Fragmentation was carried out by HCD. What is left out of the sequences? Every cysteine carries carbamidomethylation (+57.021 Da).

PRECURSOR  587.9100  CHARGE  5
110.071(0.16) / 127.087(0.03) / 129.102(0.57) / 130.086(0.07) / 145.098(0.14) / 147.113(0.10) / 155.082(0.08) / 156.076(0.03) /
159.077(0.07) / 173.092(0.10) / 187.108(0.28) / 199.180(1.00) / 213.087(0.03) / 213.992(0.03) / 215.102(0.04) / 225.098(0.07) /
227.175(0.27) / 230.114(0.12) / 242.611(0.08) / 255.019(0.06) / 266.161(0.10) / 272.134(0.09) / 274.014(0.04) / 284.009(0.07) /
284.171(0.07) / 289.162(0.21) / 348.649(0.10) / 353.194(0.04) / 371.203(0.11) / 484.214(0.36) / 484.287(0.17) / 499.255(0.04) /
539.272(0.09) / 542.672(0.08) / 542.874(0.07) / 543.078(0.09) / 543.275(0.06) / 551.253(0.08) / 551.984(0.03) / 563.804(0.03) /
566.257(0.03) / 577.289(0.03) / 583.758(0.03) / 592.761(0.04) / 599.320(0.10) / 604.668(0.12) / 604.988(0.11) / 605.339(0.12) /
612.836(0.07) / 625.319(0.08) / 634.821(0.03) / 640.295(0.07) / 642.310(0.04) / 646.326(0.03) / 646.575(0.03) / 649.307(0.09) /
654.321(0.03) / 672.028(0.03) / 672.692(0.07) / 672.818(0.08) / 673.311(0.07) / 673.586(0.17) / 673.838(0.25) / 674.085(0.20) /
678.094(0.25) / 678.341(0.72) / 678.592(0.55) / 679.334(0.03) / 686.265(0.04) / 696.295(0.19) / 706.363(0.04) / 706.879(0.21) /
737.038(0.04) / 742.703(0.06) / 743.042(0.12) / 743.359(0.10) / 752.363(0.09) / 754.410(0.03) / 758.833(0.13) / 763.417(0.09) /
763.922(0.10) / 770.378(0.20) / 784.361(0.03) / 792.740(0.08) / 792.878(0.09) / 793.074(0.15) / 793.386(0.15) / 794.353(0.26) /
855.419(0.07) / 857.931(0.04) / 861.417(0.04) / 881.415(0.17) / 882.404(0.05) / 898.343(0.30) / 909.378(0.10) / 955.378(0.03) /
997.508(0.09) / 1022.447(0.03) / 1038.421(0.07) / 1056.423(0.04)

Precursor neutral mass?
2934.514 Da. Working: subtract the proton mass 1.00728 from the m/z, then multiply by 5.

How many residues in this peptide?
27 residues.

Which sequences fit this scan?
LLPDRDPDSDGTKISTVKVQGNDISHK, probability 99%

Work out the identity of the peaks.
* 199.180 = a(2)
* 129.102 = y(1)-18
* 484.214 = internal PDRD
* 227.175 = b(2)
* 706.879 = y(13)^2
* 770.378 = y(7)
* 696.295 = internal PDRDPD
* 881.415 = y(8)-17
* 484.287 = y(4)
* 110.071 = imm H
* 604.668 = y(17)^3
* 743.042 = y(21)^3+i
* 371.203 = y(3)
* 266.161 = y(2)-18
* 147.113 = y(1)
* 763.922 = y(14)^2+i
* 599.320 = y(5)
* 543.078 = y(25)^5+2i
* 763.417 = y(14)^2
* 997.508 = y(9)
* 752.363 = y(7)-18
* 542.672 = y(25)^5
* 612.836 = y(11)^2
* 284.171 = y(2)
* 542.874 = y(25)^5+i
* 130.086 = y(1)-17
* 742.703 = y(21)^3
* 543.275 = y(25)^5+3i
* 499.255 = y(9)^2
* 353.194 = y(3)-18
* 672.028 = y(19)^3
* 754.410 = y(14)-18^2
* 551.984 = y(15)^3